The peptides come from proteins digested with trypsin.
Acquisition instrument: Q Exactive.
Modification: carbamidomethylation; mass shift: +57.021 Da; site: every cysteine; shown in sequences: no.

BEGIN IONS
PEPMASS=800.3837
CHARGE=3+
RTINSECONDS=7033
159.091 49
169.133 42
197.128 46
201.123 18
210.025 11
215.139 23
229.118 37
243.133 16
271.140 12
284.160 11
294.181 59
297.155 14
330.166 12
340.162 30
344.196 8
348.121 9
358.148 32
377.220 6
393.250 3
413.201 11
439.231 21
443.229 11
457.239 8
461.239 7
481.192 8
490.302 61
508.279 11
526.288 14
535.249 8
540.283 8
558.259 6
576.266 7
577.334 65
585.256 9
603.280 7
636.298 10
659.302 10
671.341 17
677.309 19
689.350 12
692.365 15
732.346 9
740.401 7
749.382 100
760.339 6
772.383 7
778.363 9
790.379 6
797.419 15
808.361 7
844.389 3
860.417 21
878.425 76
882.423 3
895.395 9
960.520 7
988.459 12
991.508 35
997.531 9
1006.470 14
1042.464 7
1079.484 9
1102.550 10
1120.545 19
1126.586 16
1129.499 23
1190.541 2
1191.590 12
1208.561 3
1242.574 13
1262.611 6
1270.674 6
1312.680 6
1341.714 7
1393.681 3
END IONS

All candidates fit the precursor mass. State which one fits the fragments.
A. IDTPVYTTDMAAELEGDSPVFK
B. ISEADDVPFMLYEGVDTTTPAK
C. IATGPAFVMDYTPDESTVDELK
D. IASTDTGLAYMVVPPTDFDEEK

A: IDTPVYTTDMAAELEGDSPVFK.

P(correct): 0.99
Matched peaks: 197.13: y3++, 201.12: a2, 215.14: int EL-CO, 229.12: b2, 243.13: int EL, 284.16: int SPV, 294.18: y2, 330.17: b3, 344.20: int PVF, 348.12: int TDM, 393.25: y3, 413.20: int DTPV, 461.24: int TPVY, 481.19: int YTTD, 490.30: y4, 508.28: b5-H2O, 526.29: b5, 577.33: y5, 671.34: b6-H2O, 677.31: int PVYTTD, 689.35: b6, 692.37: y6, 749.38: y7, 772.38: b7-H2O, 860.42: y8-H2O, 878.43: y8, 988.46: b9-H2O, 991.51: y9, 1006.47: b9, 1102.55: y10-H2O, 1120.55: y10, 1190.54: b11-H2O, 1191.59: y11
Likely co-fragmented peptide: NGWISFCVTWDSK (2+), giving 358.15: b3, 535.25: y4, 636.30: y5, 895.40: y7, 1042.46: y8, 1129.50: y9, 1242.57: y10